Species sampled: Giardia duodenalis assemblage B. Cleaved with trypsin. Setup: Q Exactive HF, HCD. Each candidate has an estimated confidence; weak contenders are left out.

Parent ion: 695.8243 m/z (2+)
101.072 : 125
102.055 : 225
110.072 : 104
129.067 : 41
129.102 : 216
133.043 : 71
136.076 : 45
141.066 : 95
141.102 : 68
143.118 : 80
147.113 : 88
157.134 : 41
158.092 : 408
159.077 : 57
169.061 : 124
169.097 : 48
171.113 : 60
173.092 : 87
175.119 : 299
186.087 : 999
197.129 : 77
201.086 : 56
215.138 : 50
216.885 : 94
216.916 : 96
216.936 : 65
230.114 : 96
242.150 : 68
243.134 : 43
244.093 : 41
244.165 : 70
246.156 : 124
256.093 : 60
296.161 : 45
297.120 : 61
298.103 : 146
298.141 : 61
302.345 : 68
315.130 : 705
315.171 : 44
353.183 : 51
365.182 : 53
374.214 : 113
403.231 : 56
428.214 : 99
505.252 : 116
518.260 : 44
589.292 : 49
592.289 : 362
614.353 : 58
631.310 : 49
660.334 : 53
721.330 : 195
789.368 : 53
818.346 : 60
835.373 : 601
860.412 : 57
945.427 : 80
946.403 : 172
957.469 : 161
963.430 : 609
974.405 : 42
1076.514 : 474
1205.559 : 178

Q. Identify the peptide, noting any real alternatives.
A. {"NAELQNESMQAR": "very strong"}

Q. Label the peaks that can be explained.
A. Q immonium (101.072), E immonium (102.055), a2 (158.092), b2-NH3 (169.061), AE-CO internal (173.092), y1 (175.119), b2 (186.087), AE internal (201.086), EL-CO internal (215.138), LQ internal (242.150), EL internal (243.134), NE internal (244.093), y2 (246.156), b3-H2O (297.120), b3-NH3 (298.103), b3 (315.130), y3 (374.214), b4 (428.214), y4 (505.252), y5 (592.289), y6 (721.330), y7-NH3 (818.346), y7 (835.373), y8-H2O (945.427), y8-NH3 (946.403), y8 (963.430), y9 (1076.514), y10 (1205.559)
Apparently also in the isolation window: GVVHC[Carbamidomethyl]TQC[Carbamidomethyl]NAPAEAADANAK, 3+, precursor 695.31. Ions: y1 (147.113), y4 (403.231), y5 (518.260), y6 (589.292), y7 (660.334), y8 (789.368), y9 (860.412), y10 (957.469)